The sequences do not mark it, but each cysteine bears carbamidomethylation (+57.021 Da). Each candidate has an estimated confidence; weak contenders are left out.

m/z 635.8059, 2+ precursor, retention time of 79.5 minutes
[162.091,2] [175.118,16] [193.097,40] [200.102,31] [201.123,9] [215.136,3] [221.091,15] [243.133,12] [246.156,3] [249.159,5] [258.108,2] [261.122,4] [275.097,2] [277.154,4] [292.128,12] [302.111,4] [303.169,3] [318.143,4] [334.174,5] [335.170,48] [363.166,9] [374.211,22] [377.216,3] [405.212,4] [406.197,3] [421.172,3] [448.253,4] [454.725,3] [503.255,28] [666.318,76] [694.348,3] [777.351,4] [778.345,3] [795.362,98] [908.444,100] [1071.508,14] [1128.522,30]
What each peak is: {"y1": 175.118, "y2": 246.156, "y3": 374.211, "y4": 503.255, "y5": 666.318, "y6": 795.362, "y7": 908.444, "y7++": 454.725, "y8": 1071.508, "y9": 1128.522, "b3": 200.102, "b4": 363.166, "y6-H2O": 777.351, "a4": 335.170, "internal GY-CO": 193.097, "internal LE-CO": 215.136, "internal GY": 221.091, "internal LE": 243.133, "internal YL-CO": 249.159, "internal EQ": 258.108, "internal YL": 277.154, "internal AGY": 292.128, "internal GYL": 334.174, "internal AGYL": 405.212, "internal YLE": 406.197, "internal YEQ": 421.172}
Best candidate: AAGYLEYEQAR (0.99)
Mods: none
Molecular formula: C56H83N15O19
Precursor mass error: -1.4 ppm
Matched intensity: 93%
Bond coverage: 9 of 10
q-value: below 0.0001
Protein match: UDP-N-acetyl-2-amino-2-deoxy-D-glucuronate oxidase (wbpB, G3XD23)
Measured neutral mass: 1269.597 Da
Order taken from the database: none

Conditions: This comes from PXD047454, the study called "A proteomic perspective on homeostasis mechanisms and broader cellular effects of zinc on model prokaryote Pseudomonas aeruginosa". Material from Pseudomonas aeruginosa PAO1 was analysed. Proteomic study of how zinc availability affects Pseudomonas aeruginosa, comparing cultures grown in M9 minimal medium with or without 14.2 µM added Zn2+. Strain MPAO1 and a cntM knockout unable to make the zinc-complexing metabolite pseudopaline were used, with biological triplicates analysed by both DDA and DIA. Sample conditions: material: cells; medium: M9 minimal medium; time: 16 h (mid-log phase). The protease here was trypsin. Acquired on Q Exactive.